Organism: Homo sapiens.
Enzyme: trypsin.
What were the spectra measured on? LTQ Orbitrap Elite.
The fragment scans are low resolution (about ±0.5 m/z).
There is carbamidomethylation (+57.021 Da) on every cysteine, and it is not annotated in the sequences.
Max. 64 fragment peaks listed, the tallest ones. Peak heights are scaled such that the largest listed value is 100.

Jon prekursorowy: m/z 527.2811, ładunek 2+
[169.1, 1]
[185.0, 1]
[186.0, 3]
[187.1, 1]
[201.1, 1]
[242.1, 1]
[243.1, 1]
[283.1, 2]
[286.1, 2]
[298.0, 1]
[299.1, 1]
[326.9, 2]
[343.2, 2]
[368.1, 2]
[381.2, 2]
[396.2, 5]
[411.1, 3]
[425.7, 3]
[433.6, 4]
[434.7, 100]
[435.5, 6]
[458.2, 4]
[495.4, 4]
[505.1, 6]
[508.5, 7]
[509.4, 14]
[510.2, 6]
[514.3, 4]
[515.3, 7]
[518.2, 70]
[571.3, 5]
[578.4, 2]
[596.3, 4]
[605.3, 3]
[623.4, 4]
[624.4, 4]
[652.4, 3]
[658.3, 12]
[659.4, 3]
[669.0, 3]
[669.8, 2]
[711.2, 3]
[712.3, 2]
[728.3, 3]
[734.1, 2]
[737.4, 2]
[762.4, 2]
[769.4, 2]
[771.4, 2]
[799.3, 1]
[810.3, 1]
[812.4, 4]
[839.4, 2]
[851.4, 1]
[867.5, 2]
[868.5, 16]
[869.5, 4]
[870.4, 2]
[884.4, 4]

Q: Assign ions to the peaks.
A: {"b(2)": 186.0, "y(5)²⁺": 286.1, "y(3)": 343.2, "b(4)": 396.2, "y(8)²⁺": 434.7, "y(4)": 458.2, "precursor-H2O²⁺": 518.2, "y(5)": 571.3, "b(6)": 596.3, "y(6)": 658.3, "y(6) M+1": 659.4, "y(7)": 771.4, "y(8)": 868.5}

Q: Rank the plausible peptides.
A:
1. ANPLSLDSAR(+10) (firm, 99%)

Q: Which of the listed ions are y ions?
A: y3, y4, y5, y6, y7 and y8.

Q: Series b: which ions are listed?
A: b2, b4 and b6.

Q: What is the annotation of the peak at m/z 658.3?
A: The peak at m/z 658.3 belongs to y(6), i.e. the last 6 residues (SLDSAR), charge 1+.

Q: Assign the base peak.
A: m/z 434.7, ion y(8)²⁺, the last 8 residues (PLSLDSAR), charge 2+.